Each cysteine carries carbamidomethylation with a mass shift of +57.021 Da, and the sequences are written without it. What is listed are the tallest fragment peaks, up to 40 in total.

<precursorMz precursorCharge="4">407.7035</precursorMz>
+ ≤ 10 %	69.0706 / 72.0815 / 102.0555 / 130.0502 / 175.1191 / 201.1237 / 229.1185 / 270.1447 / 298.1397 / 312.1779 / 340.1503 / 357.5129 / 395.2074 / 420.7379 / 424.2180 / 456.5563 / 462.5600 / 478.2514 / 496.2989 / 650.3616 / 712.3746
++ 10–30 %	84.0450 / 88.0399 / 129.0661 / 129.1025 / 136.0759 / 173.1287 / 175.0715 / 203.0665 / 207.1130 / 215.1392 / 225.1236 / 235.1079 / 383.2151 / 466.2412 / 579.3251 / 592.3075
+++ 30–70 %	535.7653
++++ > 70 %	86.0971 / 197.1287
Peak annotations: y1 175.1191, y2 312.1779, y3 383.2151, y4 496.2989, y6 712.3746, y7^2 420.7379, y8^2 478.2514, y9^2 535.7653, y9^3 357.5129, y10^2 592.3075, y10^3 395.2074, y11^3 424.2180, y12^3 462.5600, b2-18 225.1236, b3-18 340.1503, a1 102.0555, a2 215.1392, SI-28 internal 173.1287, DS-28 internal 175.0715, SI internal 201.1237, DS internal 203.0665, ID internal 229.1185, imm E-18 84.0450, imm L/I 86.0971, imm D 88.0399
Top hit: EIDSIDDKSELAHR
Estimated probability: 99%
Modifications: none | Precursor mass error: -0.0 ppm | Explained intensity: 57% | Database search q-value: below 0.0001 | Protein match: Fatty acid synthase subunit alpha, fungi type (CNAG_02100, J9VSX5) | Location: 350-363 | Species: Cryptococcus neoformans | Observed mass: 1626.785 Da

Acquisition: Taxon: Cryptococcus neoformans VNI. Recorded for this sample: strain: clinical isolate 2807 (VNI); material: cytoplasmic protein extract of yeast cells; medium: minimal medium. Enzymatic digestion was performed using trypsin. Tandem mass spectra were obtained on Q Exactive HF.